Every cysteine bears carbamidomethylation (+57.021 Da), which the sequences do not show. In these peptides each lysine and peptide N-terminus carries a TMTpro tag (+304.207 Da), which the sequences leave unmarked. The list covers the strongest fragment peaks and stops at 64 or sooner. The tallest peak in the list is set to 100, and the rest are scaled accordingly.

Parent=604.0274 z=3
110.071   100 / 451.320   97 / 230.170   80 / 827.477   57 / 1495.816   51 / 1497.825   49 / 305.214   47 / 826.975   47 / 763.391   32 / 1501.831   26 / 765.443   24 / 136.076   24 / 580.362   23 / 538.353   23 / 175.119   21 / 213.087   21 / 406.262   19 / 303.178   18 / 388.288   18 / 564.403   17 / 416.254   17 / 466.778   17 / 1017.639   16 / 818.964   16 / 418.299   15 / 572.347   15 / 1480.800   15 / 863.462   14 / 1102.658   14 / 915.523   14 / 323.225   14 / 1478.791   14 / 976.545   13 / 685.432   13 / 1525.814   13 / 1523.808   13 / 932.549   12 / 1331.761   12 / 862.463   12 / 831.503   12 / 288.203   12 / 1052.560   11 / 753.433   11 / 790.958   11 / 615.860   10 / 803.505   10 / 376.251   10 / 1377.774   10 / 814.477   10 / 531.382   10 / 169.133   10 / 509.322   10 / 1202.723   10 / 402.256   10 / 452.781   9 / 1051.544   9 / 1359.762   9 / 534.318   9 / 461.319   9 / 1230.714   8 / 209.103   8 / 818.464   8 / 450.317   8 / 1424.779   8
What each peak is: 451.32 y1 | 580.36 y2 | 765.44 y4 | 461.32 b1 | 831.50 b4 | 416.25 b4^2 | 932.55 b5 | 466.78 b5^2 | 1102.66 b7 | 1230.71 b8 | 615.86 b8^2 | 1359.76 b9 | 1331.76 y9-H2O | 572.35 b2-NH3 | 685.43 b3-NH3 | 814.48 b4-NH3 | 915.52 b5-NH3 | 803.51 a4 | 1202.72 a8 | 305.21 cleaved tag
Sequences that fit: {"RQLETLGQEK": "near certain, 99%"}
PTMs: only the fixed ones | Chemical formula: C66[13C]14H138N18[15N]4O24 | Calculated monoisotopic mass: 1809.0605 Da | Error: -0.1 ppm | Share of listed intensity explained: 29% | Bond coverage: 7 of 9 | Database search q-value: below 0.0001 | Taxon: Homo sapiens | Measured neutral mass: 1809.060 Da

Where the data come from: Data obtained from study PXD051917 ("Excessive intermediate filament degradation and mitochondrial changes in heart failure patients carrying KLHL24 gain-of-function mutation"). Source organism: Homo sapiens. The peptides result from digestion with trypsin. The measurements used Orbitrap Exploris 480 as the mass spectrometer and HCD for fragmentation.